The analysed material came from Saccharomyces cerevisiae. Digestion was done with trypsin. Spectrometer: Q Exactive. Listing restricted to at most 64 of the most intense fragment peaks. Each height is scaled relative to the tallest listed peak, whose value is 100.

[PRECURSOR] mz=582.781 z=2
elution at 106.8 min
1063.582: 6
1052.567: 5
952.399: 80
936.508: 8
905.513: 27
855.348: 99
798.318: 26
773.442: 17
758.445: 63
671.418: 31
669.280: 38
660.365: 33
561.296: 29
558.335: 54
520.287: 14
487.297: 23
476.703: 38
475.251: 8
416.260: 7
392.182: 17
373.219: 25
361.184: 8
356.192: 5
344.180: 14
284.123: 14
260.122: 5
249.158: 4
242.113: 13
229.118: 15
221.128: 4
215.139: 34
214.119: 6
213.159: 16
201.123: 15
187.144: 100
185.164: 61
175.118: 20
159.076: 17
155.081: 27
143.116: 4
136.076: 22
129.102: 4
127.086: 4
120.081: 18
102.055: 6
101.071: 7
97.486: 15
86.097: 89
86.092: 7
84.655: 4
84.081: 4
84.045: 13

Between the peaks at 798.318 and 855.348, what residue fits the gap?
Gap: 57.030 | Match: glycine (G) | Residue mass: 57.021

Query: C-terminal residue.
Arginine (R).

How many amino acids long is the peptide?
A total of 10 residues.

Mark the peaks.
175.118 (y(1) +R), 373.219 (y(3) +PT), 520.287 (y(4) +F), 669.280 (y(5) +C[+45.9877]), 798.318 (y(6) +E), 855.348 (y(7) +G), 952.399 (y(8) +P), 476.703 (y(8)++), 213.159 (b(2) +IV), 356.192 (y(3)-NH3), 185.164 (a(2)), 127.086 (internal PG-CO), 155.081 (internal PG), 284.123 (internal PGE), 84.045 (imm E-H2O), 86.097 (imm L/I), 102.055 (imm E), 120.081 (imm F)

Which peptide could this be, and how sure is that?
IVPGEC[+45.9877]FPTR
Posterior probability: 99%
Close rivals: none found

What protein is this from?
Inorganic phosphate transporter PHO84 (PHO84, P25297), residues 469 to 478.